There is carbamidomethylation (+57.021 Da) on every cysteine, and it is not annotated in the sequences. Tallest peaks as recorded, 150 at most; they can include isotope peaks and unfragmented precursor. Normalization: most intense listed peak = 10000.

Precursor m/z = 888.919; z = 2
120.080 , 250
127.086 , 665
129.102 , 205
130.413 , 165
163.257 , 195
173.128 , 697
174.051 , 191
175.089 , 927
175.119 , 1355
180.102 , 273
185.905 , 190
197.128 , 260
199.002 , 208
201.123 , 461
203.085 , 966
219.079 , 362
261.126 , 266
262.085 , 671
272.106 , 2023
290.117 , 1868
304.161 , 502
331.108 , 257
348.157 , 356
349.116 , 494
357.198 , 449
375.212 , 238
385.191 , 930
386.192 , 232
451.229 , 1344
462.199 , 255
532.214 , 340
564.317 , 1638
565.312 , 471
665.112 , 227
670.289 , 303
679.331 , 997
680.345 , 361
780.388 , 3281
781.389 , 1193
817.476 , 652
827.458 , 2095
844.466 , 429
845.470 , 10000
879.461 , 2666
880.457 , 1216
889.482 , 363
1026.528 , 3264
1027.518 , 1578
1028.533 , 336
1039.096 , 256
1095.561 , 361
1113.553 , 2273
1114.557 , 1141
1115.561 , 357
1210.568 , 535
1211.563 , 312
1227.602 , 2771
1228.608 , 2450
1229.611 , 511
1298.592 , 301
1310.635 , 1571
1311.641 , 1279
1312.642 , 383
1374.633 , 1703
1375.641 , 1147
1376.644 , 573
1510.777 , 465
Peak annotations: Imm-F 120.080, int(SI-CO) 173.128, a2 175.089, y1 175.119, int(SI) 201.123, b2 203.085, int(MS) 219.079, int(IM[Oxidation]) 261.126, int(M[Oxidation]N) 262.085, b3-H2O 272.106, b3 290.117, y2 304.161, int(M[Oxidation]NS-H2O) 331.108, int(SIM[Oxidation]) 348.157, int(M[Oxidation]NS) 349.116, b4-H2O 385.191, b4-H2O 13C 386.192, y3 451.229, int(SIM[Oxidation]N) 462.199, y4 564.317, y6 780.388, y6 13C 781.389, y7 879.461, y7 13C 880.457, y8 1026.528, y9 1113.553, y9 13C 1114.557, y9 13C2 1115.561, y10-NH3 1210.568, y10-NH3 13C 1211.563, y10 1227.602, y10 13C 1228.608, y10 13C2 1229.611, y11-CH4SO 1310.635, y11-CH4SO 13C 1311.641, y11-CH4SO 13C2 1312.642, y11 1374.633, y11 13C 1375.641, y11 13C2 1376.644
Matches: {"AMSIM[Oxidation]NSFVTDIFER": "99%"}
PTMs: oxidation on M5 | Chemical formula: C77H121N19O25S2 | Monoisotopic mass: 1775.8222 Da | Explained intensity: 66% | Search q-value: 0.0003 | From protein: Histone H2B type 1-A (H2BC1, Q96A08) | Protein positions: 60-74 | Order not fixed by the main ion series: A1-M2, T10-D11

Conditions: The material is from Homo sapiens. Sample conditions: material: sperm; extract: acid-extracted protamines, gel bands of protamine 1 and 2. Proteins were digested with trypsin. Instrument: Orbitrap Fusion Lumos.